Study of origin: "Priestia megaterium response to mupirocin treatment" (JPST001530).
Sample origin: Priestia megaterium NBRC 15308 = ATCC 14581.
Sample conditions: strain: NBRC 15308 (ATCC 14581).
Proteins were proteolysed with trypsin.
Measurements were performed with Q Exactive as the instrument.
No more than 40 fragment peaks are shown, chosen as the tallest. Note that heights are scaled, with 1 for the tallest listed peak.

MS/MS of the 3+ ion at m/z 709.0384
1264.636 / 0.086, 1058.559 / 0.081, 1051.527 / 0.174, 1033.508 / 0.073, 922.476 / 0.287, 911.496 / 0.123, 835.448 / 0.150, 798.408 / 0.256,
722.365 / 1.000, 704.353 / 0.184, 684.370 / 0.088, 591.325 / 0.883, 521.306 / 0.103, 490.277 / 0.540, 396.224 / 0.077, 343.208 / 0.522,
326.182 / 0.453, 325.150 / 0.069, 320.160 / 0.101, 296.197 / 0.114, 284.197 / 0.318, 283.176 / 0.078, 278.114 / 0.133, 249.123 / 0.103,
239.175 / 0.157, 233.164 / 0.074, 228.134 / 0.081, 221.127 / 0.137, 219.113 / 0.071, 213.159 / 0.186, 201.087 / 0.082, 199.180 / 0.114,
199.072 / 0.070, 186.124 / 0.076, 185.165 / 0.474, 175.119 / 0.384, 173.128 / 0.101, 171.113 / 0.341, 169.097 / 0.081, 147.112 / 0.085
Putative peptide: VITFAESLGGVESLMTFPAR 99%
Monoisotopic mass: 2124.0925 Da
Precursor mass error: +0.4 ppm
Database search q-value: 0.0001
Organism: Priestia megaterium
Explained peaks: 169.097: internal PA | 175.119: y1 | 185.165: a2 | 201.087: internal AE | 213.159: b2 | 219.113: internal FA | 221.127: internal TF-CO | 228.134: internal LGG | 249.123: internal TF | 296.197: b3-H2O | 320.160: internal TFA | 326.182: y3-NH3 | 343.208: y3 | 490.277: y4 | 591.325: y5 | 704.353: y6-H2O | 722.365: y6 | 835.448: y7 | 922.476: y8 | 1033.508: y9-H2O | 1051.527: y9 | 1264.636: y12
Probable co-eluting peptide: VALIGVGNLGTAFLNYNFIK, charge 3, m/z 708.73; its peaks: 147.112: y1 | 171.113: b2 | 284.197: b3 | 521.306: y4 | 684.370: y5 | 798.408: y6 | 911.496: y7 | 1058.559: y8